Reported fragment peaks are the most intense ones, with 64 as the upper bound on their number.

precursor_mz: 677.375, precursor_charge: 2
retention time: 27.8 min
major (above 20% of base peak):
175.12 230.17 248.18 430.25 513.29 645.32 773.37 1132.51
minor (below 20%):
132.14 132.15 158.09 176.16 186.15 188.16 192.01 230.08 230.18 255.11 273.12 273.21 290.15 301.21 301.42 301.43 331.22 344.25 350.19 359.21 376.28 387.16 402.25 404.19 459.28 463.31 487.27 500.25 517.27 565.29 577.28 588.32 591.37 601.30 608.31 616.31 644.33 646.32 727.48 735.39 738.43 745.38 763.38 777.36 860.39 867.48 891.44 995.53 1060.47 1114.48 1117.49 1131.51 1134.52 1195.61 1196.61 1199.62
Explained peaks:
y_1	376.28
y_2	463.31
y_3	591.37
y_4	738.43
y_5	867.48
y_6	995.53
b_1	359.21
b_2	487.27
b_3	616.31
b_4	763.38
b_5	891.44
b_4-H2O	745.38
a_1	331.22
a_2	459.28
a_3	588.32
a_4	735.39
whole tag	230.17
Best match: (+229.16)-EQEFQSK(+229.16)
Est. probability: 99%
Modifications: a TMT 6/10/11-plex tag on the N-terminus and a TMT 6/10/11-plex tag on K7 | Formula: C54[13C]8H98N12[15N]2O19 | Calculated monoisotopic mass: 1352.7342 Da | Matched intensity: 30% | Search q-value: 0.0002 | Source protein: V-type proton ATPase subunit G 2 (Atp6v1g2, Q9WTT4) | Observed mass: 1352.735 Da

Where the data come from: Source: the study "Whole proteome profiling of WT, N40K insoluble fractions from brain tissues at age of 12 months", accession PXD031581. Sample organism: Mus musculus. Experimental condition: run type: fraction series; material: hippocampus; time: 12 months of age; extract: RIPA-insoluble fraction (8 M urea, 2% SDS); tmt mix: wild type and N40K transgenic; fraction: 28. Digestion of the proteins employed trypsin. Spectra from Q Exactive HF, fragmentation method HCD.